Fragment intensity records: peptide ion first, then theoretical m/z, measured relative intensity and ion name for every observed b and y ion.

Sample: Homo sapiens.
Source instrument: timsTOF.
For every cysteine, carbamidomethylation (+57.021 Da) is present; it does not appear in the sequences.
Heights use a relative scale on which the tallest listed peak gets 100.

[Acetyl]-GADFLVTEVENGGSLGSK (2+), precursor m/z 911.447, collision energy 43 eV
286.103 80 b3
291.166 43 y3
404.250 25 y4
433.172 100 b4
491.282 24 y5
546.256 98 b5
548.304 34 y6
605.325 28 y7
645.324 53 b6
719.368 50 y8
746.372 48 b7
848.411 46 y9
875.415 18 b8
947.479 61 y10
974.483 25 b9
1076.522 14 y11
1103.526 30 b10
1177.570 41 y12
1274.590 15 b12
1276.638 23 y13

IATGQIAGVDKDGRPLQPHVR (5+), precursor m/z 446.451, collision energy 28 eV
274.187 81 y2
375.224 30 y6++
471.256 65 b5
508.299 49 y4
530.312 56 y9++
584.340 57 b6
587.826 100 y10++
709.387 24 y12++
758.921 46 y13++
787.432 69 y14++
822.950 46 y15++
846.494 34 y7
879.492 71 y16++

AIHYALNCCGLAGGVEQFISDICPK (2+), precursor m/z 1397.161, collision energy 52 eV
404.196 69 y3
517.280 99 y4
556.288 38 b5
669.372 100 b6
719.339 34 y6
1107.550 43 y9

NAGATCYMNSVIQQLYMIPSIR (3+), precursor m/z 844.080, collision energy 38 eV
375.235 30 y3
415.194 15 b5
472.288 62 y4
575.224 35 b6
585.372 19 y5
624.842 36 y10++
716.412 30 y6
738.288 20 b7
869.328 21 b8
879.476 100 y7
983.371 16 b9
992.560 21 y8
1058.523 11 y17++
1070.403 13 b10
1120.618 23 y9
1169.471 15 b11
1248.677 11 y10
1282.555 13 b12
1410.614 15 b13
1538.673 27 b14

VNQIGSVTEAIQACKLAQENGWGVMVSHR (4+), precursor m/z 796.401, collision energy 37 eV
312.178 36 y2
342.177 100 b3
393.208 50 y7++
399.210 29 y3
455.261 27 b4
486.248 24 y8++
498.278 27 y4
512.283 16 b5
571.780 17 y10++
599.315 32 b6
629.319 36 y5
698.383 11 b7
728.387 17 y6
785.409 20 y7
799.431 16 b8
928.473 53 b9
971.488 23 y8
999.511 16 b10
1028.509 31 y9
1078.044 26 b20++
1106.555 15 b21++
1128.062 26 y20++
1142.552 18 y10
1192.583 25 y21++
1199.595 10 b22++
1240.653 17 b12
1243.107 23 y22++
1271.595 17 y11
1364.668 16 y25++

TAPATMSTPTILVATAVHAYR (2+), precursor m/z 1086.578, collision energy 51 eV
338.182 100 y2
341.182 72 b4
442.230 61 b5
546.278 45 y4
573.270 53 b6
645.347 65 y5
660.302 64 b7
716.384 26 y6
761.350 48 b8
817.432 64 y7
888.469 43 y8
959.450 78 b10
987.537 24 y9
1072.534 42 b11
1100.621 53 y10
1213.705 32 y11
1411.806 43 y13
1512.853 36 y14
1599.885 26 y15

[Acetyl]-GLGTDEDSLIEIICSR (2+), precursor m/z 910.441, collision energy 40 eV
262.151 19 y2
270.145 7 b3
371.193 16 b4
422.182 37 y3
486.219 28 b5
535.266 76 y4
615.262 47 b6
648.350 21 y5
730.289 37 b7
777.392 100 y6
817.321 33 b8
890.476 8 y7
930.405 9 b9
1003.560 27 y8
1043.489 32 b10
1090.593 17 y9
1172.532 16 b11
1205.620 33 y10
1285.616 6 b12
1334.662 15 y11
1398.700 9 b13
1449.689 15 y12
1550.737 13 y13
1558.730 9 b14
1607.758 12 y14

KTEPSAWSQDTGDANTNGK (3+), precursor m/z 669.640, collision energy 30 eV
359.193 54 b3
400.701 100 b7++
419.225 27 y4
439.204 58 y9++
533.268 26 y5
560.747 75 y11++
604.263 51 y12++
604.305 56 y6
614.314 49 b6
616.283 81 b11++
697.303 62 y13++
702.307 41 b13++
719.332 29 y7
737.826 54 b14++
776.337 49 y15++
776.353 96 y8
800.394 54 b7
877.401 25 y9
887.426 34 b8
992.428 22 y10
1015.484 39 b9
1120.487 33 y11
1130.511 31 b10

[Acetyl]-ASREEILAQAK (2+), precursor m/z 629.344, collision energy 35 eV
346.208 38 y3
357.188 100 b3
417.246 68 y4
486.231 48 b4
530.330 46 y5
615.273 59 b5
643.414 51 y6
728.357 98 b6
841.441 84 b7
901.499 61 y8
912.479 87 b8
1040.537 35 b9
1111.574 24 b10

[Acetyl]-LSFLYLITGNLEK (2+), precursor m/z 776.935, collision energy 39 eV
243.134 62 b2
390.202 98 b3
503.282 68 y4
503.286 100 b4
560.304 84 y5
661.352 98 y6
666.350 39 b5
774.436 64 y7
779.434 90 b6
887.520 44 y8
1050.583 36 y9
1050.587 26 b9
1163.667 76 y10

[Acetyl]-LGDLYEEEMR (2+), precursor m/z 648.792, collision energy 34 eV
306.159 8 y2
328.150 52 b3
435.202 19 y3
441.234 32 b4
564.245 69 y4
604.298 32 b5
693.287 60 y5
733.340 21 b6
856.351 100 y6
862.383 12 b7
969.435 25 y7
1084.462 14 y8
1141.483 31 y9

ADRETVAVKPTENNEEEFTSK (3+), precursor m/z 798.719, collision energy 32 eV
482.261 76 y4
584.820 100 b11++
672.331 52 b6
712.812 79 y12++
842.437 62 b8
911.447 98 y16++
970.532 49 b9
1081.006 61 b19++
1124.522 71 b20++

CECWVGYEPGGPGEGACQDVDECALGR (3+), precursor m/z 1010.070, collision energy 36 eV
450.111 67 b3
576.292 76 y5
725.806 38 y13++
735.259 46 b5
790.327 38 y14++
820.362 22 y7
867.365 62 y16++
919.430 29 y8
955.344 25 b7
972.912 53 y19++
1037.434 100 y20++
1084.386 45 b8
1162.516 26 y10
1578.599 34 b14

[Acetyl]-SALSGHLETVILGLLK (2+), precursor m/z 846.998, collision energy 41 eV
260.197 72 y2
373.281 62 y3
430.302 25 y4
543.386 65 y5
595.283 32 b6
656.471 40 y6
708.367 54 b7
837.410 26 b8
856.587 57 y8
938.458 28 b9
985.629 16 y9
1037.526 22 b10
1098.713 38 y10
1150.610 37 b11
1235.772 100 y11
1263.694 36 b12
1292.794 64 y12
1320.716 24 b13
1379.826 52 y13
1546.884 17 b15